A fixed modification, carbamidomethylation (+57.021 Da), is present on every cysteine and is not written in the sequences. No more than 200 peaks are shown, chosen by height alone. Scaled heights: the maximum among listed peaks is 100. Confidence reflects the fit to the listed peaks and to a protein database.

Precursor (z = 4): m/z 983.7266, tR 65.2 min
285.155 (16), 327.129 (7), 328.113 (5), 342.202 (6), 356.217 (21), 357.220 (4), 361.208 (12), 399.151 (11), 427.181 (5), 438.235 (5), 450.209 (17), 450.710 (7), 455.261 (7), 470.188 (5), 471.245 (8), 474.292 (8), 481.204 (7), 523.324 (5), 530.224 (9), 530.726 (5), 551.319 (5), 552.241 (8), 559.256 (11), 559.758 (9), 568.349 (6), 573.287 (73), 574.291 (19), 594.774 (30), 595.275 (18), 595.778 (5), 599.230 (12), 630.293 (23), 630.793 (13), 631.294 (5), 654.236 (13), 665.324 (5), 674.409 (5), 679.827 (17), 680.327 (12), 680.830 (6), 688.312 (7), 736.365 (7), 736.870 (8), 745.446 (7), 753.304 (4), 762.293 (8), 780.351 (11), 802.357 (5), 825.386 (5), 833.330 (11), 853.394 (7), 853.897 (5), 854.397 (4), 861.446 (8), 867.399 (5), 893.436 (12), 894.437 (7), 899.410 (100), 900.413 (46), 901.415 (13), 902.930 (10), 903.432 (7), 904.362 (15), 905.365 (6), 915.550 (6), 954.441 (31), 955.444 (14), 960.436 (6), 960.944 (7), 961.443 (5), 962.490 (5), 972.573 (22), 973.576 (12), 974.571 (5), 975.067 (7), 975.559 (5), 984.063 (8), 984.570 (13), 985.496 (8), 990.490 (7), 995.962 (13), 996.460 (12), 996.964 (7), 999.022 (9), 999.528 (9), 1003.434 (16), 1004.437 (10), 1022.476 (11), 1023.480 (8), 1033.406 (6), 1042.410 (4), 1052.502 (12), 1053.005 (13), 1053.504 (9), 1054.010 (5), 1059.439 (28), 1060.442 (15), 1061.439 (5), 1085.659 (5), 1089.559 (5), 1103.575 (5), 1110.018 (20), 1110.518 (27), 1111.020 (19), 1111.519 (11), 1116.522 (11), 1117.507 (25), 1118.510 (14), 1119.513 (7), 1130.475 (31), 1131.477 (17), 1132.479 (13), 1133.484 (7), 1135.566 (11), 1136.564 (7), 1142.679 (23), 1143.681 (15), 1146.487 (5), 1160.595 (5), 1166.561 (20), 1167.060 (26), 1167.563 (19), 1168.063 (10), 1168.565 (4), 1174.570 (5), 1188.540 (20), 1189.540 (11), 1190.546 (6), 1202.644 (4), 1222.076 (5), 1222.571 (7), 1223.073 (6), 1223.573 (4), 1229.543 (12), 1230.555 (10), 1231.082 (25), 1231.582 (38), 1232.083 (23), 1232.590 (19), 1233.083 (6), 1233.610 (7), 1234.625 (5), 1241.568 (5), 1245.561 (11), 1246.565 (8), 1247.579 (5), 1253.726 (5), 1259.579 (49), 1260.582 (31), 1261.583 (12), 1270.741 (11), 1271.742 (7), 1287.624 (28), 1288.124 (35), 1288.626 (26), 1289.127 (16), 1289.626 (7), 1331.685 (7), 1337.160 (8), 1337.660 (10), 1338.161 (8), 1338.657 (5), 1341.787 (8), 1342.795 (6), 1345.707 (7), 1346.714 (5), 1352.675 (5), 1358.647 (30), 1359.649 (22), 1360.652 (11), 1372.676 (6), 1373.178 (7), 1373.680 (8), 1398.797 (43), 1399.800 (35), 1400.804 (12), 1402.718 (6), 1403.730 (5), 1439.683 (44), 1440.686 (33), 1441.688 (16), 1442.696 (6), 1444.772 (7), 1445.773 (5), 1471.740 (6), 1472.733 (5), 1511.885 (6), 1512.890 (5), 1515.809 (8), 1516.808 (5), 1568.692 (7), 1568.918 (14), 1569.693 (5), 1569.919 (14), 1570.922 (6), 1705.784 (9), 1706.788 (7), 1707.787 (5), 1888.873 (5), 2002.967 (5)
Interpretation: LLEPDADAEYAAVIEIDLADVHEPIVACPNDPDDVK
Match confidence: 99%
Alternatives: none
Chemical formula: C172H267N41O62S
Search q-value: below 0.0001
Protein's organism: Cupriavidus necator
Precursor neutral mass: 3930.877 Da
Residues the ladder does not order: L1-E3, P4-E9, H22-E23, P24-I25, P32-D33, D34-K36
Annotated peaks: 327.129 = int. PND; 328.113 = int. DPD; 342.202 = int. VIE; 356.217 = b3; 357.220 = b3 isotope; 361.208 = y3; 399.151 = int. PDAD; 427.181 = int. PDDV; 450.209 = y8++; 450.710 = y8++ isotope; 470.188 = int. PDADA; 471.245 = int. IEID; 481.204 = int. DVHE; 530.224 = y9++; 530.726 = y9++ isotope; 573.287 = y5; 574.291 = y5 isotope; 599.230 = int. PDADAE; 654.236 = int. PNDPDD; 688.312 = y6; 802.357 = y7; 853.394 = y15++; 853.897 = y15++ isotope; 854.397 = y15++ 2nd isotope; 899.410 = y8; 900.413 = y8 isotope; 901.415 = y8 2nd isotope; 902.930 = y16++; 903.432 = y16++ isotope; 954.441 = b9; 955.444 = b9 isotope; 960.436 = y17++; 960.944 = y17++ isotope; 961.443 = y17++ 2nd isotope; 995.962 = y18++; 996.460 = y18++ isotope; 996.964 = y18++ 2nd isotope; 1042.410 = y9-NH3; 1052.502 = y19++; 1053.005 = y19++ isotope; 1053.504 = y19++ 2nd isotope; 1054.010 = y19++ 3rd isotope; 1059.439 = y9; 1060.442 = y9 isotope; 1061.439 = y9 2nd isotope; 1110.018 = y20++; 1110.518 = y20++ isotope; 1111.020 = y20++ 2nd isotope; 1111.519 = y20++ 3rd isotope; 1117.507 = b10; 1118.510 = b10 isotope; 1119.513 = b10 2nd isotope; 1130.475 = y10; 1131.477 = y10 isotope; 1132.479 = y10 2nd isotope; 1133.484 = y10 3rd isotope; 1166.561 = y21++; 1167.060 = y21++ isotope; 1167.563 = y21++ 2nd isotope; 1168.063 = y21++ 3rd isotope; 1188.540 = b11; 1189.540 = b11 isotope; 1190.546 = b11 2nd isotope; 1222.076 = y22-H2O++; 1222.571 = y22-H2O++ isotope; 1223.073 = y22-H2O++ 2nd isotope; 1223.573 = y22-H2O++ 3rd isotope; 1229.543 = y11; 1230.555 = y11 isotope; 1231.082 = y22++; 1231.582 = a12; 1232.590 = a12 isotope; 1241.568 = b12-H2O; 1259.579 = b12; 1260.582 = b12 isotope; 1261.583 = b12 2nd isotope; 1287.624 = y23++; 1288.124 = y23++ isotope; 1288.626 = y23++ 2nd isotope; 1289.127 = y23++ 3rd isotope; 1337.160 = y24++; 1337.660 = y24++ isotope; 1338.161 = y24++ 2nd isotope; 1338.657 = y24++ 3rd isotope; 1358.647 = b13; 1359.649 = b13 isotope; 1360.652 = b13 2nd isotope; 1372.676 = y25++; 1373.178 = y25++ isotope; 1373.680 = y25++ 2nd isotope; 1439.683 = y13; 1440.686 = y13 isotope; 1441.688 = y13 2nd isotope; 1442.696 = y13 3rd isotope; 1471.740 = b14; 1472.733 = b14 isotope; 1705.784 = y15; 1706.788 = y15 isotope; 1707.787 = y15 2nd isotope
Likely interfering peptide: VNALGIGAQGLGGLATVLDVK/2 at m/z 983.57, with 285.155 = b3; 455.261 = b5; 474.292 = y4; 568.349 = b6; 674.409 = y6; 745.446 = y7; 915.550 = y9; 972.573 = y10; 1085.659 = y11; 1142.679 = y12; 1270.741 = y13; 1398.797 = y15; 1511.885 = y16

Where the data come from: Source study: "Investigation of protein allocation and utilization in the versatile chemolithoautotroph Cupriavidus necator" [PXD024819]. The origin of the sample is Cupriavidus necator H16. Conditions of this sample: strain: H16 (DSM 428); genome: GCA_000009285.2; material: whole cells; setting: chemostat steady state; medium: minimal medium, ammonium limitation (fructose carbon source); dilution rate: 0.20 per hour. Proteins were cut into peptides with trypsin. Which instrument and fragmentation? Q Exactive HF and HCD.